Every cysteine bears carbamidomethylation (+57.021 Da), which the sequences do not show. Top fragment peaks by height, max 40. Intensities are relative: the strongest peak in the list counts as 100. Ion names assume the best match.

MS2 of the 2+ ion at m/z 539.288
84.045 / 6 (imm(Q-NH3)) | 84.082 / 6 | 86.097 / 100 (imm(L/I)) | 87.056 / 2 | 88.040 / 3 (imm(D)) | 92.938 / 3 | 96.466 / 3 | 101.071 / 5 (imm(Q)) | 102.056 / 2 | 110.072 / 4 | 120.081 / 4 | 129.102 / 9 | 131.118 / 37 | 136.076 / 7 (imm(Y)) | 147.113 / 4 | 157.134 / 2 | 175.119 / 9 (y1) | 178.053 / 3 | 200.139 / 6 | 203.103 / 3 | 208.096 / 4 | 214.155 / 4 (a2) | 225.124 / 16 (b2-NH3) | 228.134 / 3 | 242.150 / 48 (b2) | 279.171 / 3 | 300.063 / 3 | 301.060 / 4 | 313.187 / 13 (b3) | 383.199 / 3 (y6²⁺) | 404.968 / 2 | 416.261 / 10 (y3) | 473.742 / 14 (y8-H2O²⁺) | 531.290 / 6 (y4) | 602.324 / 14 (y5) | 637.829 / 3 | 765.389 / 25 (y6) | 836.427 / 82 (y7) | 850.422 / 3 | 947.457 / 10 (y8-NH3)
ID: LQAYADQIR - very high, 99%
PTMs: none; Calculated mass: 1076.5615 Da; Intensity explained: 77%; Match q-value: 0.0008; Observed mass: 1076.561 Da

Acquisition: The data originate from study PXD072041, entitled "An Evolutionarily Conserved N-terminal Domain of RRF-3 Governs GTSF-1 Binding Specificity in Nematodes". Species in the dataset: Caenorhabditis briggsae and Pristionchus pacificus. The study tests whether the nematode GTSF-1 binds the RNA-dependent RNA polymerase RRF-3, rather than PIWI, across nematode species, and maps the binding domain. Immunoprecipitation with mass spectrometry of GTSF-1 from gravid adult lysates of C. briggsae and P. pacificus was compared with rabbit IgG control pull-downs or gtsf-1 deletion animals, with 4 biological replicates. Sample conditions: material: whole animals (gravid adults); genotype: wild type; treatment: IgG control (rabbit IgG); time: adult; extract: immunoprecipitation. Protease: trypsin. Setup: Q Exactive Plus, HCD.